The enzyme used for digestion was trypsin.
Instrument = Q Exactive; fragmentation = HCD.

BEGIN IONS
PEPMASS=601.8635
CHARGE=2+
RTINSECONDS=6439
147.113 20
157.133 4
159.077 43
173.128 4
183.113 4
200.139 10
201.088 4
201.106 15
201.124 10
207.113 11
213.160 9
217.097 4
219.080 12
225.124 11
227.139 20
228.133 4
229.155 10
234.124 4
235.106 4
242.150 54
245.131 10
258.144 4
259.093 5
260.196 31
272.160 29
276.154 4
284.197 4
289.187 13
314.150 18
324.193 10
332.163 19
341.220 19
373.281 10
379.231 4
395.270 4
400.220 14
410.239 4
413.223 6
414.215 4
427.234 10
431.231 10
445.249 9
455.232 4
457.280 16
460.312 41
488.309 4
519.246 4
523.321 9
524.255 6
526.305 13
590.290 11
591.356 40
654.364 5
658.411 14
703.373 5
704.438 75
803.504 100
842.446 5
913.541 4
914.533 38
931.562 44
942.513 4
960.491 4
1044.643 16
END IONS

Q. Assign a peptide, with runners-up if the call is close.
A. SALQVLMSILK [0.99]

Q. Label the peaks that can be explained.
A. 147.113: y1, 159.077: b2, 173.128: int. SI-CO, 183.113: int. SI-H2O, 200.139: int. QV-CO, 201.124: int. SI, 213.160: int. VL, 219.080: int. MS, 228.133: int. QV, 242.150: int. LQ, 245.131: int. LM, 260.196: y2, 272.160: b3, 332.163: int. LMS, 341.220: int. LQV, 373.281: y3, 400.220: b4, 431.231: int. VLMS, 445.249: int. LMSI, 457.280: y8-H2O 2+, 460.312: y4, 591.356: y5, 704.438: y6, 803.504: y7, 914.533: y8-NH3, 931.562: y8, 1044.643: y9

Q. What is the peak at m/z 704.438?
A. m/z 704.438 is assigned as y6, that is, the last 6 residues (LMSILK), charge 1+.

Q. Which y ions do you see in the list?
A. y1, y2, y3, y4, y5, y6, y7, y8 and y9.

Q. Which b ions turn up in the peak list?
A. b2, b3 and b4.